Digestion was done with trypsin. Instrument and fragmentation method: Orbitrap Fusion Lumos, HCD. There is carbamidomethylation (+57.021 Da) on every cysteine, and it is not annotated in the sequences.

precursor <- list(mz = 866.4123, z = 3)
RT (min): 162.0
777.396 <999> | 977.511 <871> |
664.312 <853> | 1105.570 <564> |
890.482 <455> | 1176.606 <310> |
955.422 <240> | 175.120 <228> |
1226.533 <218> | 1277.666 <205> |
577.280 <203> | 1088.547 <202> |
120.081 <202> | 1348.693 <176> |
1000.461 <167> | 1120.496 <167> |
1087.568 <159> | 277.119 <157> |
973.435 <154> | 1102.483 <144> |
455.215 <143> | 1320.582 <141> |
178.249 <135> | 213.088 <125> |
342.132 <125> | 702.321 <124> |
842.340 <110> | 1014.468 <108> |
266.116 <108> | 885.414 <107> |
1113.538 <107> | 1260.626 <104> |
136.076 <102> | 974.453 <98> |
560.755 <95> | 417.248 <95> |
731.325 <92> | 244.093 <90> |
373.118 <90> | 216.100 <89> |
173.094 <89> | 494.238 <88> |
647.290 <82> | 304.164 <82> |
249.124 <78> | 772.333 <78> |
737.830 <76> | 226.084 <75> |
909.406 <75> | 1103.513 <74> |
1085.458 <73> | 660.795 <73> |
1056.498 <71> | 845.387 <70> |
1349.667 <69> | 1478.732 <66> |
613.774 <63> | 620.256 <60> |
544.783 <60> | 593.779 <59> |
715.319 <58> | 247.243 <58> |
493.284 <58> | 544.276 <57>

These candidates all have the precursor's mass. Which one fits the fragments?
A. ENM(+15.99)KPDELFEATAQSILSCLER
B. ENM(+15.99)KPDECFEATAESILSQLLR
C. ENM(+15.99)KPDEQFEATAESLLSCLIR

A fits best.

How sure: 99%
Peaks accounted for: 120.081 -> imm(F), 173.094 -> int. AT, 175.120 -> y1, 213.088 -> int. PD, 216.100 -> a2, 226.084 -> b2-H2O, 244.093 -> b2, 249.124 -> int. FE-CO, 277.119 -> int. FE, 304.164 -> y2, 342.132 -> int. PDE, 373.118 -> b3-H2O, 417.248 -> y3, 455.215 -> int. PDEL, 544.783 -> y9-NH3^2, 560.755 -> b9^2, 577.280 -> y4, 647.290 -> y5-NH3, 660.795 -> b11^2, 664.312 -> y5, 702.321 -> b12-H2O^2, 731.325 -> int. PDELFE, 737.830 -> b13-H2O^2, 777.396 -> y6, 842.340 -> b7-H2O, 845.387 -> b15-H2O^2, 890.482 -> y7, 955.422 -> b8-H2O, 973.435 -> b8, 977.511 -> y8, 1056.498 -> b9-CH4SO, 1087.568 -> y9-H2O, 1088.547 -> y9-NH3, 1102.483 -> b9-H2O, 1105.570 -> y9, 1120.496 -> b9, 1176.606 -> y10, 1260.626 -> y11-NH3, 1277.666 -> y11, 1320.582 -> b11, 1348.693 -> y12